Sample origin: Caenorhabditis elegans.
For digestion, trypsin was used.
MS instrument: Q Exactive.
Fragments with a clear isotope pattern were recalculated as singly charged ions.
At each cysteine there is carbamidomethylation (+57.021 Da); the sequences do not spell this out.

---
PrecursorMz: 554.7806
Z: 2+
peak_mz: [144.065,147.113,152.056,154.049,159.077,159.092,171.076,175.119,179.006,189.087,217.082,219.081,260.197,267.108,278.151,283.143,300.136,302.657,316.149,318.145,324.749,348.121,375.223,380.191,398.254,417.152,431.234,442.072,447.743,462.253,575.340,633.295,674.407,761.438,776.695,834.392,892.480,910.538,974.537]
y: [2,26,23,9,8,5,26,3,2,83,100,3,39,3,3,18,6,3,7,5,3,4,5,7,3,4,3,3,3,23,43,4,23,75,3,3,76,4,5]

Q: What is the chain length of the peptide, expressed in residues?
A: 10 amino acid residues.

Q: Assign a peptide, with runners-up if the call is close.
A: SEMSVLSDLK (secure)

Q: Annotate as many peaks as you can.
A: b2 = 217.082, a2 = 189.087, y8 = 892.480, y7 = 761.438, y5 = 575.340, y2 = 260.197, y1 = 147.113, y4 = 462.253, y6 = 674.407, int. LSD = 316.149, int. MSV-H2O = 300.136, y3 = 375.223, int. MSV = 318.145, b3 = 348.121, int. MSVL = 431.234, int. MS = 219.081

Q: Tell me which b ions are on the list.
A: b2 and b3.

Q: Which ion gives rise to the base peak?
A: The peak at m/z 217.082 is the ion b2, which here means the first 2 residues (SE), charge 1+.

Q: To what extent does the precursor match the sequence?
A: With a calculated m/z of 554.7814, the error comes to -1.4 ppm.

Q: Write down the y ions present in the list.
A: y1, y2, y3, y4, y5, y6, y7 and y8.